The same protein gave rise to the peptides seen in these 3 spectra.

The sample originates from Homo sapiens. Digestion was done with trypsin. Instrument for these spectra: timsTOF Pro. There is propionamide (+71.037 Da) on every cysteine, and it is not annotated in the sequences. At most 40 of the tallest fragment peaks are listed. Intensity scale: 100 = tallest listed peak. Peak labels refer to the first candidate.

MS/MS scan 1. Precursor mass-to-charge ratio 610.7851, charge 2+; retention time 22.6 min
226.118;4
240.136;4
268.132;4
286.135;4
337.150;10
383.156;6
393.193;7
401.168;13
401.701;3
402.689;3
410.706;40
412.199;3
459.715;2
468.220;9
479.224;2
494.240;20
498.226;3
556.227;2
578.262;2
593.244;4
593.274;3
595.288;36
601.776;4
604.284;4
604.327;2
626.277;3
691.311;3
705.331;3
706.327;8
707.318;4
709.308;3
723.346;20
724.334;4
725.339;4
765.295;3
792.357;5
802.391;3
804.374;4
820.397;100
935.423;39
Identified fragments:
mz,ion
393.193,y3 +SMR
494.240,y4 +T
595.288,y5 +T
723.346,y6 +Q
820.397,y7 +P
410.706,y7²⁺
935.423,y8 +D
468.220,y8²⁺
286.135,b3 +EGV
401.168,b4 +D
498.226,b5 +P
626.277,b6 +Q
578.262,y5-NH3
705.331,y6-H2O
706.327,y6-NH3
802.391,y7-H2O
401.701,y7-H2O²⁺
268.132,b3-H2O
383.156,b4-H2O
709.308,b7-H2O
601.776,precursor-H2O²⁺
226.118,internal PQ
Best match: EGVDPQTTSMR
P(correct): 99%
Could also be: none in contention

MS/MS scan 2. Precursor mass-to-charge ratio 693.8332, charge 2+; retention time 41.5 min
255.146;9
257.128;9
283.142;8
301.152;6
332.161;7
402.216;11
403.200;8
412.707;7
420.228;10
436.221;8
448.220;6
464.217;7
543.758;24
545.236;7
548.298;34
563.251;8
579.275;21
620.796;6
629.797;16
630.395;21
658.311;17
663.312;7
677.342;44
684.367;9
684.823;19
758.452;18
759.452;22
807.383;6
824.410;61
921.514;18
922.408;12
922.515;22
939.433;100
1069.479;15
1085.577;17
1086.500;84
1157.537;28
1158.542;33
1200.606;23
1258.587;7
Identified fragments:
mz,ion
548.298,y4
677.342,y5 +E
824.410,y6 +F
412.707,y6²⁺
939.433,y7 +D
1086.500,y8 +F
543.758,y8²⁺
1157.537,y9 +A
579.275,y9²⁺
1258.587,y10 +T
629.797,y10²⁺
658.311,y11²⁺ +G
301.152,b4
448.220,b5 +F
563.251,b6 +D
807.383,y6-NH3
922.408,y7-NH3
1069.479,y8-NH3
620.796,y10-H2O²⁺
283.142,b4-H2O
545.236,b6-H2O
420.228,a5
684.823,precursor-H2O²⁺
1158.542,y9 iso1
Best match: AGTAFDFENMKR
P(correct): 99%
Could also be: none in contention

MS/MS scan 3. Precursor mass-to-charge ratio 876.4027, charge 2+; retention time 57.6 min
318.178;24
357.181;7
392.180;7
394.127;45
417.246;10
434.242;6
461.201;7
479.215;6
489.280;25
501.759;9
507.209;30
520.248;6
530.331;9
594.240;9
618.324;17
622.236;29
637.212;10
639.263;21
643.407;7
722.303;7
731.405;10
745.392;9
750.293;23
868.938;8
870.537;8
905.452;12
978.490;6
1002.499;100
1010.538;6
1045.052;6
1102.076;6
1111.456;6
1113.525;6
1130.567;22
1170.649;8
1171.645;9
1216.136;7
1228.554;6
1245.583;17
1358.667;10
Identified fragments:
mz,ion
489.280,y4
618.324,y5 +E
731.405,y6 +L
905.452,y7 +C
1002.499,y8 +P
501.759,y8²⁺
1130.567,y9 +Q
1245.583,y10 +D
1358.667,y11 +L
394.127,b3 +DDY
507.209,b4 +L
622.236,b5 +D
750.293,b6 +Q
1113.525,y9-NH3
1228.554,y10-NH3
479.215,a4
594.240,a5
722.303,a6
392.180,internal DYL
Best match: DDYLDQPCLETVNR
P(correct): 99%
Could also be: none in contention

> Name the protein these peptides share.
Rab GDP dissociation inhibitor alpha (GDI1, P31150).

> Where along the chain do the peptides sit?
EGVDPQTTSMR (159-169), DDYLDQPCLETVNR (195-208), AGTAFDFENMKR (425-436).

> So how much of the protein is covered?
37 of its 447 residues (8%).